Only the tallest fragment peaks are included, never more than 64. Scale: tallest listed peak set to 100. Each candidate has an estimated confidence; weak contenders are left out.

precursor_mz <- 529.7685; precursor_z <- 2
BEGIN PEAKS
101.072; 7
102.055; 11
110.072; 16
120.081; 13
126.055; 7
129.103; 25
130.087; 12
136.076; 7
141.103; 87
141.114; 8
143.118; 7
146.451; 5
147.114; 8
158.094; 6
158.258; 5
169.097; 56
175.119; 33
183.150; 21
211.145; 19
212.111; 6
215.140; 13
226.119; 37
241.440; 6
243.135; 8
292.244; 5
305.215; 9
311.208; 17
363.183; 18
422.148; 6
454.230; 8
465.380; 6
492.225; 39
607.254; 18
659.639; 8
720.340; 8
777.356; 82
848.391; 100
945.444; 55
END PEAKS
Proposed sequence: IPAGIDEGMR
Estimated confidence: firm
Molecular formula: C44H75N13O15S; Theoretical neutral mass: 1057.5226 Da; Precursor error: -0.2 ppm; Explained intensity: 75%; Bond coverage: 8 of 9; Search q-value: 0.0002; Neutral mass: 1057.522 Da
Labelled peaks: E immonium 102.055 | internal PA-CO 141.103 | y1-NH3 158.094 | internal PA 169.097 | y1 175.119 | a2 183.150 | b2 211.145 | internal PAG 226.119 | y3 363.183 | internal PAGID 454.230 | y4 492.225 | y5 607.254 | y6 720.340 | y7 777.356 | y8 848.391 | y9 945.444

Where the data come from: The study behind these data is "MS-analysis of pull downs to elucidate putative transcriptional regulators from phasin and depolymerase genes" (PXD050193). Species: Cupriavidus necator H16. Conditions of this sample: strain: Re2058/pCB113 (derived from H16); material: promoter pull-down eluate from crude protein extract; medium: mineral salts medium with canola oil and urea; treatment: promoter DNA pull-down. The digesting enzyme was trypsin. Tandem mass spectra were obtained on Q Exactive HF. Processing: isotope clusters collapsed and converted to charge 1; other peaks left as measured.